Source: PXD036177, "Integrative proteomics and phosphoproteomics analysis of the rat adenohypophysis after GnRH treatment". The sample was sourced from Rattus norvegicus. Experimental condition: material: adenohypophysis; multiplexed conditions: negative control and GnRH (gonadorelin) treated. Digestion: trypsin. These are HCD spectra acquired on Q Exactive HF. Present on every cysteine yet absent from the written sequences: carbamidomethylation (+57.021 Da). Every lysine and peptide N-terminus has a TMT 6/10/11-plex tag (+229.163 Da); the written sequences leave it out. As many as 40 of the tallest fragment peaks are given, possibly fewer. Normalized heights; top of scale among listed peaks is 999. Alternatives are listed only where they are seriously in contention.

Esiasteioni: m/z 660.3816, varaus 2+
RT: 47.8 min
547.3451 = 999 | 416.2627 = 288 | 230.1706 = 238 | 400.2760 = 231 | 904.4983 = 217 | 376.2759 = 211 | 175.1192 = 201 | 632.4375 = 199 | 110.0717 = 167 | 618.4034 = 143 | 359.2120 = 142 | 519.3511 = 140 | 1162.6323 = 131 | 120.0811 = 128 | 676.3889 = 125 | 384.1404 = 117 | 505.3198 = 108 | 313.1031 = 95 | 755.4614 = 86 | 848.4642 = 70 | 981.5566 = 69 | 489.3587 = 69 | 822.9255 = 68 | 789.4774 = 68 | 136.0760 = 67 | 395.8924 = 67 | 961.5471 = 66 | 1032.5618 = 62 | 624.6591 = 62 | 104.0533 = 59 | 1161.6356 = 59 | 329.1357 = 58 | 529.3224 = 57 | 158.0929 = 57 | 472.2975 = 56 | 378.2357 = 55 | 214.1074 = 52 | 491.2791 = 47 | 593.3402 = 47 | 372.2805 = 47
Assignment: ELGFLDQLR
Confidence: very high, 99%
Other candidates: n/a
Modified residues: only the fixed ones | Elemental formula: C57[13C]4H99N14[15N]O17 | Precursor mass error: +2.9 ppm | Explained intensity: 34% | Bond coverage: 8 of 8 | Species: Rattus norvegicus | Observed mass: 1318.749 Da | Order taken from the database: none
Labelled peaks:
120.0811 Imm-F
158.0929 y1-NH3
175.1192 y1
230.1706 tag ion
359.2120 b1
416.2627 y3
472.2975 b2
529.3224 b3
676.3889 b4
789.4774 b5
848.4642 y7
904.4983 b6
961.5471 y8
1032.5618 b7